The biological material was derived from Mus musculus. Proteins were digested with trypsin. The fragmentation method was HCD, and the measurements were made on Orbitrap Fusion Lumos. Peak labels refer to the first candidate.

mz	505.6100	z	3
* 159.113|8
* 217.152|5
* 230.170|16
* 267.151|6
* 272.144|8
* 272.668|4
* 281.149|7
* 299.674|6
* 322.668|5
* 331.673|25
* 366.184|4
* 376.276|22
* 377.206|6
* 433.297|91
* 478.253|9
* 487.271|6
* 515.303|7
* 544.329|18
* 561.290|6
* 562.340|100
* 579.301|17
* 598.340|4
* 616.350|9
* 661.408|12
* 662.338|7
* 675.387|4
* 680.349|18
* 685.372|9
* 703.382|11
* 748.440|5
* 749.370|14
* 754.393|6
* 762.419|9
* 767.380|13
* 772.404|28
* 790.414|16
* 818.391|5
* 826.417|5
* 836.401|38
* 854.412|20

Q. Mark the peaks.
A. y1 = 376.28 | y2 = 433.30 | y2++ = 217.15 | y3 = 562.34 | y4 = 661.41 | y5 = 748.44 | b1 = 377.21 | b2 = 478.25 | b3 = 579.30 | b4 = 680.35 | b5 = 767.38 | b6 = 854.41 | y3-H2O = 544.33 | y3-H2O++ = 272.67 | b3-CH4SO = 515.30 | b3-H2O = 561.29 | b4-CH4SO = 616.35 | b4-H2O = 662.34 | b5-CH4SO = 703.38 | b5-H2O = 749.37 | b6-CH4SO = 790.41 | b6-H2O = 836.40 | a6 = 826.42 | whole tag = 230.17

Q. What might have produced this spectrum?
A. (tmt)-M(ox)TTTSSVEGK(tmt)
Reliability: confident

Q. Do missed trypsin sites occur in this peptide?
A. No missed sites.

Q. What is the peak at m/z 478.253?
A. The signal at m/z 478.253 is annotated b2: the first 2 residues (MT), charge 1+.